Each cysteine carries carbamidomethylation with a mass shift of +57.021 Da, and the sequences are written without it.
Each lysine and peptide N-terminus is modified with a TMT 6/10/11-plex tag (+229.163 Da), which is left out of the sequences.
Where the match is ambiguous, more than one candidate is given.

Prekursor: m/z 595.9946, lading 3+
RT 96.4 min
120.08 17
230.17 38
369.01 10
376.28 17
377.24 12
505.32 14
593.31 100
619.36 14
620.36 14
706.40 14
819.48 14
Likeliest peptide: FTDILNSFNEK (0.99)
Calculated monoisotopic mass: 1784.9714 Da
Error: -5.3 ppm
Share of listed intensity explained: 91%
Bond coverage: 7 of 10
From protein: Apolipoprotein Bb, tandem duplicate 1 isoform X1 (apobb.1, A0A8M2B7H0)
Measured neutral mass: 1784.962 Da
Peak identities:
| m/z | ion |
|---|---|
| 120.08 | Imm-F |
| 230.17 | tag ion |
| 376.28 | y1 |
| 377.24 | b1 |
| 505.32 | y2 |
| 593.31 | b3 |
| 619.36 | y3 |
| 706.40 | b4 |
| 819.48 | b5 |

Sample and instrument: Source organism: Danio rerio. Recorded for this sample: material: testis; time: 21 days exposure. Digestion: trypsin. Acquisition instrument: Q Exactive.